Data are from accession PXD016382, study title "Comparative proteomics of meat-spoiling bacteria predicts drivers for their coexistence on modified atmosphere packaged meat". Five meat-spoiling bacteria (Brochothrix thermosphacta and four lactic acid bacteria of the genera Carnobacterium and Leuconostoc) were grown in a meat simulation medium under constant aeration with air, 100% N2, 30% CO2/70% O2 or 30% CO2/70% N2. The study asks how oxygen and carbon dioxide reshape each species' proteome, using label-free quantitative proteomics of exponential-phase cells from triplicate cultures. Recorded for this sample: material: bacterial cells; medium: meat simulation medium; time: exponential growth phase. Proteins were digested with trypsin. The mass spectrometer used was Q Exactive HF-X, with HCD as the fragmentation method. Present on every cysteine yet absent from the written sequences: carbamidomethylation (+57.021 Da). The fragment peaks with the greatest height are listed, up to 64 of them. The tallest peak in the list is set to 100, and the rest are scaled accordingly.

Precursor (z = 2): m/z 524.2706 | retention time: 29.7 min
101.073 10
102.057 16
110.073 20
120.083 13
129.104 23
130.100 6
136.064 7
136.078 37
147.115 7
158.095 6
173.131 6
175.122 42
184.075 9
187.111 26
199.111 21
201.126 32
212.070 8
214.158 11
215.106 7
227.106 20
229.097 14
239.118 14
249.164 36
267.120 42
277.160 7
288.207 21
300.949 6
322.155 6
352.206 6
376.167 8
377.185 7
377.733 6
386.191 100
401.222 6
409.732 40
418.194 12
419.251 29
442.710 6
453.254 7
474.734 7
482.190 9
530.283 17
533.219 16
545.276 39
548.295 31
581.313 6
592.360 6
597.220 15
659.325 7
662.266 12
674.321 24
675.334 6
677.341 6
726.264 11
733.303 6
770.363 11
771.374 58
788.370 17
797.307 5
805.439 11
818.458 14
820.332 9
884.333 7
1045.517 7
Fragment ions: 175.122 [y1 +R]; 401.222 [y3 +PE]; 545.276 [y5 +GS]; 674.321 [y6 +E]; 771.374 [y7 +P]; 386.191 [y7 2+]; 277.160 [b2 +LY]; 158.095 [y1-NH3]; 377.185 [y7-H2O 2+]; 249.164 [a2]; 102.057 [imm. E]; 136.078 [imm. Y]
Peptide: LYPEGSPER
How sure: 90%
Modified residues: none; Formula: C46H70N12O16; Calculated monoisotopic mass: 1046.5033 Da; Intensity explained: 36%; Bond coverage: 5 of 8; Protein: PTS mannose transporter subunit IID (levG, A0A1D2KE59); Position in protein: 52-60; Species: Brochothrix thermosphacta